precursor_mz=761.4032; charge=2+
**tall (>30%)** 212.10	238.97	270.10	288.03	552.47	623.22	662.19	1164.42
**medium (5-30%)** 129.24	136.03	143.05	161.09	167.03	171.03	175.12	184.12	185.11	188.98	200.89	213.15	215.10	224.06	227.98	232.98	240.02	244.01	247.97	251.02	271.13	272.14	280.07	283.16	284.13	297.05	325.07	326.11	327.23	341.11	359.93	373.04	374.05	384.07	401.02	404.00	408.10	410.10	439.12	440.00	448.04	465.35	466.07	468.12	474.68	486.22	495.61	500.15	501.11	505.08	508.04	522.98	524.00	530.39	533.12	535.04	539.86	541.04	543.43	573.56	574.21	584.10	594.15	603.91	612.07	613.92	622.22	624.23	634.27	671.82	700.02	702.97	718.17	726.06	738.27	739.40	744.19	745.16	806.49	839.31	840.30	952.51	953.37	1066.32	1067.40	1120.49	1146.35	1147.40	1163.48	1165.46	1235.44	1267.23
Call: STVAPNITDALYTR [0.99]
PTMs: none
Molecular formula: C66H108N18O23
Calculated monoisotopic mass: 1520.7835 Da
Intensity explained: 25%
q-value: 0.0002
Measured neutral mass: 1520.792 Da
Fragment ions:
- imm. Y, 136.03
- a2, 161.09
- b2-H2O, 171.03
- y1, 175.12
- b2, 188.98
- b3-H2O, 270.10
- b3, 288.03
- b4-H2O, 341.11
- y3, 439.12
- y5, 623.22
- y6, 738.27
- y6 13C, 739.40
- y7, 839.31
- y7 13C, 840.30
- y8 or b10-H2O, 952.51
- b10-NH3, 953.37
- y10, 1163.48

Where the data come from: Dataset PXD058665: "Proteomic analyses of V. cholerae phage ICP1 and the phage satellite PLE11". The study's record names Vibrio cholerae O1 biovar El Tor str. N16961 and Vibrio phage ICP1_2006_E. Virions purified by micellar extraction, centrifugation and gel filtration; pooled fractions run on SDS-PAGE, lanes cut and trypsin digested in gel; nanoLC C18 140-min gradient, Orbitrap Fusion Lumos data-dependent top-20 MS/MS; PEAKS search. The sample: strain: ICP1_2006_Dha_E deltaCRISPR deltacas2-3; material: purified ICP1 virions; genotype: PLE-negative host; treatment: infection with ICP1_2006_Dha_E deltaCRISPR deltacas2-3 at MOI 2.5. Protein cleavage by trypsin. Mass spectrometer Orbitrap Fusion Lumos, fragmentation HCD. Fragment tolerance: 0.5 m/z.